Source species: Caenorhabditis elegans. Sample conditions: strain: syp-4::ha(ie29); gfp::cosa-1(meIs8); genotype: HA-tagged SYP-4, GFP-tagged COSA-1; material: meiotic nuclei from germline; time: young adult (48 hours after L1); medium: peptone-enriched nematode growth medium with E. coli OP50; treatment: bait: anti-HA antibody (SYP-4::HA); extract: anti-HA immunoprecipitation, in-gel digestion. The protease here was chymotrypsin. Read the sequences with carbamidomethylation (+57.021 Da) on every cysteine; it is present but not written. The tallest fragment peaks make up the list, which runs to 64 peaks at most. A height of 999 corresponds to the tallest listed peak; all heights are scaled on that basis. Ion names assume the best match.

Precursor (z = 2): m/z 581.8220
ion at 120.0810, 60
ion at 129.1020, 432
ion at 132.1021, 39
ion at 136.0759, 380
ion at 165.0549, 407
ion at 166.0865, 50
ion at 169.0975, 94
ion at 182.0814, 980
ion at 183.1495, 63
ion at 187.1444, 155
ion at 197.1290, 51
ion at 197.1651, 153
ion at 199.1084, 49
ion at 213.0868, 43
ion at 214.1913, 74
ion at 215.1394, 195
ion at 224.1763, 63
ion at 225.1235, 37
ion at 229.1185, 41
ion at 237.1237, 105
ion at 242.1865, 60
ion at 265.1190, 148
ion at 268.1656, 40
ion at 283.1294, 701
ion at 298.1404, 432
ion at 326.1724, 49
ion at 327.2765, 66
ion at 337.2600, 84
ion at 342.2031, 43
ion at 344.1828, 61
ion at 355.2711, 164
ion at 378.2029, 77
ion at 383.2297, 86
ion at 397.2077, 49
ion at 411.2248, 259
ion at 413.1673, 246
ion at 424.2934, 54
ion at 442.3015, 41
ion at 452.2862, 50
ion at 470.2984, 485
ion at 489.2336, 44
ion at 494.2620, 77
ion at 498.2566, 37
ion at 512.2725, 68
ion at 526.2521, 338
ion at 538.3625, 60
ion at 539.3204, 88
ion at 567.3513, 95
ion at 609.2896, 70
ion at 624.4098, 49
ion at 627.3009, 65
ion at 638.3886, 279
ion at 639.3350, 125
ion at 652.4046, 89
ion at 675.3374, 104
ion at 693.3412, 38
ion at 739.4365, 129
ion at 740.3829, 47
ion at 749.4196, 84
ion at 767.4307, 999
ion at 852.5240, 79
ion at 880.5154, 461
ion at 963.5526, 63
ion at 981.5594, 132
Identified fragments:
- 182.08: y1 +Y
- 283.13: y2 +T
- 693.34: y6
- 242.19: b2 +KI
- 355.27: b3 +I
- 470.30: b4 +D
- 567.35: b5 +P
- 638.39: b6 +A
- 767.43: b7 +E
- 880.52: b8 +L
- 981.56: b9 +T
- 265.12: y2-H2O
- 378.20: y3-H2O
- 675.34: y6-H2O
- 224.18: b2-H2O
- 337.26: b3-H2O
- 452.29: b4-H2O
- 749.42: b7-H2O
- 963.55: b9-H2O
- 214.19: a2
- 327.28: a3
- 442.30: a4
- 739.44: a7
- 852.52: a8
- 169.10: internal PA
- 187.14: internal LT-CO
- 197.13: internal LT-H2O
- 213.09: internal DP
- 215.14: internal LT
- 229.12: internal ID
- 298.14: internal PAE
- 326.17: internal IDP
- 342.20: internal IID
- 344.18: internal ELT
- 397.21: internal IDPA
- 411.22: internal PAEL
- 413.17: internal DPAE
- 512.27: internal PAELT
- 136.08: Y immonium
Candidates, best first:
* KIIDPAELTY [0.99]
Formula: C54H87N11O17 | Calculated mass: 1161.6281 Da | Error: +1.1 ppm | Share of listed intensity explained: 74% | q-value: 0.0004 | From protein: Major sperm protein (vpr-1, O44782) | Organism: Caenorhabditis elegans | Measured neutral mass: 1161.629 Da | Order taken from the database: K1-I2